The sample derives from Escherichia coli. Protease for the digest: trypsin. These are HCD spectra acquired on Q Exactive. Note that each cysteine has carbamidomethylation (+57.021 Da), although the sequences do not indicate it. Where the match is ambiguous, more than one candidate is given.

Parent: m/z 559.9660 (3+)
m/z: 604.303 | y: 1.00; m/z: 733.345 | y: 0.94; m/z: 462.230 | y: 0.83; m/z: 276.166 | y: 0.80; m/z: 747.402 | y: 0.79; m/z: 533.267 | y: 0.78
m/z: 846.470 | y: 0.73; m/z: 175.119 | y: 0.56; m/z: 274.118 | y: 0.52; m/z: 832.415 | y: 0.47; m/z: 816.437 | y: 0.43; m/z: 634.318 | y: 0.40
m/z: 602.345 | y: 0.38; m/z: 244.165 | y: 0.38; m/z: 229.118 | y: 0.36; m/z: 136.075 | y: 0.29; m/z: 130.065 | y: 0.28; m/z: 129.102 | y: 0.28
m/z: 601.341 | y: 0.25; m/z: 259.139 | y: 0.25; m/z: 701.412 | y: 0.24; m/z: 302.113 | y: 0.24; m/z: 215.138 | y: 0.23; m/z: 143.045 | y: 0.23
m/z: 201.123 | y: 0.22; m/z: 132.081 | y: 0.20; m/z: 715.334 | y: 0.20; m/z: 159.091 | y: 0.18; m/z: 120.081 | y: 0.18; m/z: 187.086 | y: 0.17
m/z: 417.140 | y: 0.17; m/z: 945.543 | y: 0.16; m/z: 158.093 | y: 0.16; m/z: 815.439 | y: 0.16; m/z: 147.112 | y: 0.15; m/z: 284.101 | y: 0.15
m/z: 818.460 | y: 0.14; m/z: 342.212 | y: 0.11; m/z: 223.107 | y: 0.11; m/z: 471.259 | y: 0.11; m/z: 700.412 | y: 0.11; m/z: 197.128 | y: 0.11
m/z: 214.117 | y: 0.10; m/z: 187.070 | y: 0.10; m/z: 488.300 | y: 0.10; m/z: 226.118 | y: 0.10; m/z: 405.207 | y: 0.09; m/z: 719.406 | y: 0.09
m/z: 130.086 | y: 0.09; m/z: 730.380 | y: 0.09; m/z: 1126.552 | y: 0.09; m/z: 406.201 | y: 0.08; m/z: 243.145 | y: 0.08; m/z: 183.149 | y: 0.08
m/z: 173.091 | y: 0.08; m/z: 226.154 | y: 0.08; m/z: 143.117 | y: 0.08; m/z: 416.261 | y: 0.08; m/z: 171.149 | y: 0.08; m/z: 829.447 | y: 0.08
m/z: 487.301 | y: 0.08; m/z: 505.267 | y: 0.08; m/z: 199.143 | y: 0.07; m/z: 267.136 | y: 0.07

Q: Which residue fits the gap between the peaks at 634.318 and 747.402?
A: The two peaks differ by 113.084; this matches leucine or isoleucine (L/I), residue mass 113.084.

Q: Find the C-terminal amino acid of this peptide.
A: Arginine, R.

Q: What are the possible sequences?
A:
* KNVEYLVVEAAGETR [99%]

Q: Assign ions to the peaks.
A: {"175.119": "y1", "276.166": "y2", "405.207": "y3", "462.230": "y4", "533.267": "y5", "267.136": "y5^2", "604.303": "y6", "733.345": "y7", "832.415": "y8", "243.145": "b2", "342.212": "b3", "471.259": "b4", "634.318": "b5", "747.402": "b6", "846.470": "b7", "945.543": "b8", "158.093": "y1-NH3", "259.139": "y2-NH3", "223.107": "y4-NH3^2", "715.334": "y7-H2O", "226.118": "b2-NH3", "730.380": "b6-NH3", "829.447": "b7-NH3", "719.406": "a6", "171.149": "int VV-CO", "187.070": "int GE", "199.143": "int VV", "201.123": "int VE-CO", "214.117": "int NV", "229.118": "int VE", "505.267": "int VEYL", "136.075": "imm(Y)"}

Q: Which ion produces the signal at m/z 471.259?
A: At m/z 471.259: b4, corresponding to the first 4 residues (KNVE), charge 1+.

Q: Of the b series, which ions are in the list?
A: b2, b3, b4, b5, b6, b7 and b8.

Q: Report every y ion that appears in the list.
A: y1, y2, y3, y4, y5, y6, y7 and y8.

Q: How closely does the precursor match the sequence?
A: The calculated m/z is 559.9651, so the error is +1.7 ppm.